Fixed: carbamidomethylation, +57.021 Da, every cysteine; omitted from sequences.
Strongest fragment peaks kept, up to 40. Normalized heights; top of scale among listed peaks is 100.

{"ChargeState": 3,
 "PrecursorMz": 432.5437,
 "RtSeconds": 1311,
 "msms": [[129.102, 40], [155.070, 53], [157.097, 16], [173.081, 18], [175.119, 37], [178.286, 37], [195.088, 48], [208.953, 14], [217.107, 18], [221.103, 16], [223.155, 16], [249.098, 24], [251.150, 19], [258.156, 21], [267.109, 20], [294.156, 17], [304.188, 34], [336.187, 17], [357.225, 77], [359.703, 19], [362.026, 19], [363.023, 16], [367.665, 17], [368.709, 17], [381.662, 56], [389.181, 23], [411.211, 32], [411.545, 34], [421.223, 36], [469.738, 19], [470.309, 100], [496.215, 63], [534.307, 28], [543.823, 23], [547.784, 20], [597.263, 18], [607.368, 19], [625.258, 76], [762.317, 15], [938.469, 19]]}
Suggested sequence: HGVSDEHIVM(ox)R, confident, 99%
PTMs: oxidation on M10
Precursor mass error: +0.3 ppm
Bond coverage: 7 of 10
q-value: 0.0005
Species: Escherichia coli
Measured neutral mass: 1294.609 Da
Fragment annotation: [(175.119, "y1"), (421.223, "y3"), (534.307, "y4"), (336.187, "y5++"), (195.088, "b2"), (294.156, "b3"), (496.215, "b5"), (625.258, "b6"), (762.317, "b7"), (381.662, "b7++"), (258.156, "y2-CH4SO"), (357.225, "y3-CH4SO"), (470.309, "y4-CH4SO"), (607.368, "y5-CH4SO"), (304.188, "y5-CH4SO++"), (938.469, "y8-CH4SO"), (597.263, "a6"), (411.211, "precursor-CH4SO+++"), (411.545, "precursor-CH4SO+++ isotope")]

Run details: Taxonomy: Escherichia coli. Conditions of this sample: run type: fraction series; strain: K12; material: affinity pull-down eluate from cell lysate; genotype: SPA-tagged rpoB; treatment: anti-FLAG pull-down, bait RpoB; extract: sulfo-SDA crosslinked tryptic peptides, peptide size exclusion fraction; fraction: SEC fraction 11. The enzyme used for digestion was trypsin. Spectra from Orbitrap Fusion Lumos.